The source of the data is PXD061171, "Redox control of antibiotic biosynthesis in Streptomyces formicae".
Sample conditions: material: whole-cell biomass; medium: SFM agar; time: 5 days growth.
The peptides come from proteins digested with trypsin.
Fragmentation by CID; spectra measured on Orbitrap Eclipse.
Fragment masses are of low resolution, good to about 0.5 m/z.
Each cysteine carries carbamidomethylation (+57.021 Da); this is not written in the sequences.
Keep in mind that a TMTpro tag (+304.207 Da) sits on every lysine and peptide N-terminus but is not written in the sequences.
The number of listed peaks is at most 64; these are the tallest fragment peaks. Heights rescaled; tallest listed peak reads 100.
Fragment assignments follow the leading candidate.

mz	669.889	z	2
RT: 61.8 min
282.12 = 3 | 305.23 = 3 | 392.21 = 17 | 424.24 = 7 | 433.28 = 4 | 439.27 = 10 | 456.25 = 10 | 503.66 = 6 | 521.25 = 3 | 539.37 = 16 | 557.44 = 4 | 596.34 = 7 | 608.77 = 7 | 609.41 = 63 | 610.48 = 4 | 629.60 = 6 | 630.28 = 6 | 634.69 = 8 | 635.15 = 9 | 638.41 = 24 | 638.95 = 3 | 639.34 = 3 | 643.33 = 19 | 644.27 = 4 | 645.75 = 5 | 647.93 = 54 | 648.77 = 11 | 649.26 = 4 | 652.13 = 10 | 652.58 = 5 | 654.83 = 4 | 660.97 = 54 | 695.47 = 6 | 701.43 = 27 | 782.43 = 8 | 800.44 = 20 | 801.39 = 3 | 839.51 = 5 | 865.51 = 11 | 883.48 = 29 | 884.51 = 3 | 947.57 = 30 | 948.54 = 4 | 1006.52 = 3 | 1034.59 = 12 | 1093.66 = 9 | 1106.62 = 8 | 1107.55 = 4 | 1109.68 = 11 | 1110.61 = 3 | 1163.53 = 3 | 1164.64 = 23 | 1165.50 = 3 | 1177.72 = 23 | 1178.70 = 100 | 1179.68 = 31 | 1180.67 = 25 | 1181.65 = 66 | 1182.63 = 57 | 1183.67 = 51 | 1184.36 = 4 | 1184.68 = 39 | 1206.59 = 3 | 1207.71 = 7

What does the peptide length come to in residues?
Its length is 10 residues.

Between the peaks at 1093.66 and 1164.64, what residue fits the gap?
Measured gap 70.98 versus residue mass 71.04: a match to alanine (A).

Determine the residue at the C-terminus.
The residue is arginine (R).

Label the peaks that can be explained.
y4 at 456.25; y5 at 557.44; y7 at 701.43; y8 at 800.44; y9 at 947.57; b1 at 392.21; b3 at 638.41; b4 at 695.47; b5 at 782.43; b6 at 883.48; b8 at 1093.66; b9 at 1164.64; y4-NH3 at 439.27; b2-H2O at 521.25; b6-H2O at 865.51; b2 or y5-H2O at 539.37; precursor-H2O 2+ at 660.97; y8 iso1 at 801.39; b6 iso1 at 884.51; y9 iso1 at 948.54; b9 iso1 at 1165.50

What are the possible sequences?
SFVGSTPIAR (very high, 99%)